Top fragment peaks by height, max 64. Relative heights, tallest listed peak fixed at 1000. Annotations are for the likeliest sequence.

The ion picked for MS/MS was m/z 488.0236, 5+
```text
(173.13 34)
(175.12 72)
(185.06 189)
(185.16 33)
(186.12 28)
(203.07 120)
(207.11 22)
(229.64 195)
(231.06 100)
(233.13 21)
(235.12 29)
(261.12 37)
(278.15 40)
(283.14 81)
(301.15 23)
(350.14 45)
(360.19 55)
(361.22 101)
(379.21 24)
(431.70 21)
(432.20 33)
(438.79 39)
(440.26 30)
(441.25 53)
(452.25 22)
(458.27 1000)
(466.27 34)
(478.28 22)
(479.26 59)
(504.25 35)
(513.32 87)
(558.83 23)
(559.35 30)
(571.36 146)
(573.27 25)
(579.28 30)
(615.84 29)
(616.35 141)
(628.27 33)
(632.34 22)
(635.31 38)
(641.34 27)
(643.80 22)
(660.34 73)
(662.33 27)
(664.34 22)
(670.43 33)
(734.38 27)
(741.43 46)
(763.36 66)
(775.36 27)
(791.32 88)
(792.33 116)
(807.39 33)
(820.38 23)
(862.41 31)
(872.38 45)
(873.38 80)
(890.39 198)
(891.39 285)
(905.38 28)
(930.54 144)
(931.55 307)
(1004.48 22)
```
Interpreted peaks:
y2	278.15
y4	504.25
y7	905.38
y11++	628.27
b13++	662.33
y2-NH3	261.12
y5-H3PO4	573.27
y7-H3PO4	807.39
y11-H3PO4++	579.28
y12-H3PO4++	643.80
b8-H2O	820.38
Call: APHWTSASLTEAAAHPHS(ph)PEMK (0.90)
Modified residues: phosphorylation on S18
Molecular formula: C103H155N30O35PS
Backbone bonds with an ion: 5 of 21
Neutral mass: 2435.082 Da
Residues the ladder does not order: A1-E11, A14-H15, P16-S18, P19-E20, M21-K22

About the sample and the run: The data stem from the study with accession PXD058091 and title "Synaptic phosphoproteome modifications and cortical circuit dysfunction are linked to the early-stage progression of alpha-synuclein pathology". The sample material stems from Mus musculus. Proteolysis: trypsin. Instrument: Orbitrap Fusion Lumos; fragmentation: HCD.